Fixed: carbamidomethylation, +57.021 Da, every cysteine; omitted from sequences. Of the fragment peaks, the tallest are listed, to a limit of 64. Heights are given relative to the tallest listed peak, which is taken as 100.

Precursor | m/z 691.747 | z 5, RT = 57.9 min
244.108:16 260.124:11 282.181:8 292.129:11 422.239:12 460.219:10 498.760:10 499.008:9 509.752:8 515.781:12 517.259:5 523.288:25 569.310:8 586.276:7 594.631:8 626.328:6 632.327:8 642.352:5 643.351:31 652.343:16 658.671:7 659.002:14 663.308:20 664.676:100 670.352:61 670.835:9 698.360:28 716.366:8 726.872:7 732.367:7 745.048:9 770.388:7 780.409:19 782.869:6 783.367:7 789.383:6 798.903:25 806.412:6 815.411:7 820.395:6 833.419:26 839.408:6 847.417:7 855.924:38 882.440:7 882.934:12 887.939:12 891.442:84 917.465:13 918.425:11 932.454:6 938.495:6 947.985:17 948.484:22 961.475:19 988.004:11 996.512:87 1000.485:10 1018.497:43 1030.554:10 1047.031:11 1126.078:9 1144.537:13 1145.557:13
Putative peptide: TPPAGVFYQGWSATPIANGSLGHDIHHPRGDAK - 0.98
Modifications: none
Molecular formula: C155H228N46O45
Matched intensity: 79%
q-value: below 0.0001
Stretches of unproven order: T1-V6, S12-A13, L21-D24, P28-K33
Fragment assignments: 643.351 y(6) | 780.409 y(7) | 917.465 y(8) | 1030.554 y(9) | 515.781 y(9)^2+ | 726.872 y(13)^2+ | 770.388 y(14)^2+ | 798.903 y(15)^2+ | 855.924 y(16)^2+ | 891.442 y(17)^2+ | 594.631 y(17)^3+ | 947.985 y(18)^2+ | 632.327 y(18)^3+ | 996.512 y(19)^2+ | 664.676 y(19)^3+ | 1047.031 y(20)^2+ | 698.360 y(20)^3+ | 1126.078 y(22)^2+ | 523.288 b(6) | 670.352 b(7) | 833.419 b(8) | 961.475 b(9) | 1018.497 b(10) | 626.328 y(6)-NH3 | 847.417 y(16)-NH3^2+ | 882.440 y(17)-H2O^2+ | 882.934 y(17)-NH3^2+ | 988.004 y(19)-NH3^2+ | 652.343 b(7)-H2O | 815.411 b(8)-H2O | 1000.485 b(10)-H2O | 244.108 int GW | 260.124 int SAT | 282.181 int PIA | 292.129 int YQ | 422.239 int PPAGV | 569.310 int PPAGVF | 948.484 y(18)^2+ iso1

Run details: Cleaved with trypsin. Fragmentation was carried out by HCD, with Q Exactive HF-X as the instrument.